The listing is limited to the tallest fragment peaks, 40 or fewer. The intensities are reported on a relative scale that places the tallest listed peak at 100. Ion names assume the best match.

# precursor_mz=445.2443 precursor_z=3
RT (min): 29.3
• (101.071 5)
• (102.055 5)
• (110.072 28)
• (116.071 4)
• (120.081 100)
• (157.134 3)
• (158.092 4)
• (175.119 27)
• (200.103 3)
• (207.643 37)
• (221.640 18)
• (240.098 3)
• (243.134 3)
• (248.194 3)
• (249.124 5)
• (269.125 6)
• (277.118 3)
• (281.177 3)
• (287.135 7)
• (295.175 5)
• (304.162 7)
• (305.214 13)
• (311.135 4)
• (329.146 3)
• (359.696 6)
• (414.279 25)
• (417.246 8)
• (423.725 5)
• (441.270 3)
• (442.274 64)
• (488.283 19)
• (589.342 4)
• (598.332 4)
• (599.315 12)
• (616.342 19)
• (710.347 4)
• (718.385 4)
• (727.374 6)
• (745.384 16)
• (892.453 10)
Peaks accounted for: 175.119 -> y1 +R; 304.162 -> y2 +E; 417.246 -> y3 +I; 488.283 -> y4 +A; 616.342 -> y5 +Q; 745.384 -> y6 +E; 892.453 -> y7 +F; 442.274 -> b1 +[+304.2071]-H; 221.640 -> b1 2+; 589.342 -> b2 +F; 295.175 -> b2 2+; 718.385 -> b3 +E; 359.696 -> b3 2+; 423.725 -> b4 2+ +Q; 158.092 -> y1-NH3; 287.135 -> y2-NH3; 598.332 -> y5-H2O; 599.315 -> y5-NH3; 727.374 -> y6-H2O; 414.279 -> a1; 200.103 -> QA internal; 243.134 -> IE internal; 249.124 -> FE-CO internal; 277.118 -> FE internal; 311.135 -> EQA-H2O internal; 329.146 -> EQA internal; 101.071 -> Q immonium; 102.055 -> E immonium; 110.072 -> H immonium; 120.081 -> F immonium; 305.214 -> tag ion
Leading candidate: [+304.2071]-HFEQAIER
Certainty: 0.99
Chemical formula: C53[13C]7H93N15[15N]2O17; Intensity explained: 87%; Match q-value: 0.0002; Protein match: Mitochondrial inner membrane m-AAA protease component AFG3L2 (AFG3L2, Q9Y4W6); Position in protein: 544-551; Residues whose order the peaks leave open: none

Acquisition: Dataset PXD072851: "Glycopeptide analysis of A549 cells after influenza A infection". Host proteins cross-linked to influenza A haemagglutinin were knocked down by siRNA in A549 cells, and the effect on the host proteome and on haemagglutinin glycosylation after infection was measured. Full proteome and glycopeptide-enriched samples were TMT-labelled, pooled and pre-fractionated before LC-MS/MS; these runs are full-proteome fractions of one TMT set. Recorded for this sample: organism: Homo sapiens; influenza A virus; strain: A549; material: cells; fraction: F14. The peptides come from proteins digested with trypsin. Frag. method: HCD.